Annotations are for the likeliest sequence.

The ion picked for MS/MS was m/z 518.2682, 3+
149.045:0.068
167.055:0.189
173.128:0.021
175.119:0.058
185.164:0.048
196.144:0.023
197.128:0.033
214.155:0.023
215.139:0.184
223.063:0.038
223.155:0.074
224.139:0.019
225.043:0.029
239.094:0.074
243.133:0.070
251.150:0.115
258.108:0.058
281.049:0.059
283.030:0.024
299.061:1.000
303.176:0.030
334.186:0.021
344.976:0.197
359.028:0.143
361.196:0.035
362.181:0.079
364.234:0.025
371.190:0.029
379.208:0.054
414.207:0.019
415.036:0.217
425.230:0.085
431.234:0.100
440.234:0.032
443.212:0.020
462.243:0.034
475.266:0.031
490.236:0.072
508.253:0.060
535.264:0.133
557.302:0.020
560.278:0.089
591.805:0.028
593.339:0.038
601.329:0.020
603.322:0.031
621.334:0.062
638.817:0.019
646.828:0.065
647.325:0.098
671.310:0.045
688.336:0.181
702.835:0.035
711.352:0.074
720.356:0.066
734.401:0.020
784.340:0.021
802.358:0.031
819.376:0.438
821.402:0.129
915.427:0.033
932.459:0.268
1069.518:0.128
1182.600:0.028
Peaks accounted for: y1 (175.119), y2 (303.176), y3 (431.234), y4 (560.278), y5 (688.336), y6 (819.376), y7 (932.459), y8 (1069.518), y8^2 (535.264), y9 (1182.600), y9^2 (591.805), y11^2 (720.356), b2 (243.133), b3 (371.190), b5 (621.334), y3-NH3 (414.207), y5-NH3 (671.310), y7-NH3 (915.427), y10-H2O^2 (646.828), y10-NH3^2 (647.325), y11-H2O^2 (711.352), b5-H2O (603.322), a2 (215.139), a5 (593.339), int(LH-CO) (223.155), int(LH) (251.150), int(EQ) (258.108), int(LHI) (364.234), int(QLH) (379.208), int(EQLH) (508.253)
Peptide matches:
* LEQLHIMQEQQR - 99%
Modifications: none
Theoretical neutral mass: 1551.7828 Da
Intensity explained: 48%
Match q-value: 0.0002
Species: Rattus norvegicus
Order not fixed by the main ion series: none

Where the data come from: The sample is from Rattus norvegicus. The study asks how the activated GLP-1 receptor in pancreatic beta cells links to mitochondrial remodelling. Anti-FLAG co-immunoprecipitates from rat INS-1 832/3 cells stably expressing SNAP/FLAG-tagged human GLP-1R were analysed by label-free LC-MS/MS to define receptor interactors under vehicle versus brief agonist stimulation. Sample conditions: material: beta cell line (insulinoma cells); extract: anti-FLAG co-immunoprecipitate, on-bead tryptic digest. The protein sample was treated with trypsin for digestion. Instrument used: Q Exactive. Fragmentation used: HCD.